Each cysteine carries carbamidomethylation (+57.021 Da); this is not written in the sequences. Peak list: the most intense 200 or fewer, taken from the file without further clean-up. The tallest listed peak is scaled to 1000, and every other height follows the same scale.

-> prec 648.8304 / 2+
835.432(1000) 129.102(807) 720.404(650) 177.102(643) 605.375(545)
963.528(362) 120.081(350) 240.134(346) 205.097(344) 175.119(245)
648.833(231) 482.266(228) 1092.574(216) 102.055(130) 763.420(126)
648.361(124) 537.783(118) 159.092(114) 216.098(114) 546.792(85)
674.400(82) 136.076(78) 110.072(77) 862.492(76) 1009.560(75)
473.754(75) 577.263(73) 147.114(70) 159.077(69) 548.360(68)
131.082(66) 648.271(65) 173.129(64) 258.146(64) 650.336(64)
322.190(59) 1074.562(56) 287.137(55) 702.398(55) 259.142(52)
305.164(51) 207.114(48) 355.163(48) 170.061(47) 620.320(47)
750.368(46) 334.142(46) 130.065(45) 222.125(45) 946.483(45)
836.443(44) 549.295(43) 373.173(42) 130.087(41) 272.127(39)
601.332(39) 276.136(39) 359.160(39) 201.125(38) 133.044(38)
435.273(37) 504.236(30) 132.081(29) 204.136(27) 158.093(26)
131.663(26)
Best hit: GFEKDN[Deamidated]GLLFR
Estimated confidence: near certain
Formula: C59H89N15O18 | Calculated mass: 1295.6510 Da | Precursor mass error: -3.7 ppm | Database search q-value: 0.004 | Precursor neutral mass: 1295.646 Da | Order not shown by the fragments: none
Labelled peaks: immonium E 102.055, immonium F 120.081, y1-NH3 158.093, y1 175.119, a2 177.102, b2 205.097, int. EK-H2O 240.134, int. EK 258.146, y2-NH3 305.164, y2 322.190, b3 334.142, int. EKD-H2O 355.163, int. EKD 373.173, y3 435.273, y8-NH3^2 473.754, y8^2 482.266, y9-H2O^2 537.783, y9^2 546.792, y4 548.360, b5 577.263, y5 605.375, y10^2 620.320, precursor^2 648.833, y6 720.404, y7 835.432, y8 963.528, y9-H2O 1074.562, y9 1092.574

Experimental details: Sample details: organism: Blastocrithidia nonstop; strain: p57; material: cells; extract: tryptic peptides (FASP). Digestion was done with trypsin. Measured on LTQ Orbitrap Elite (HCD).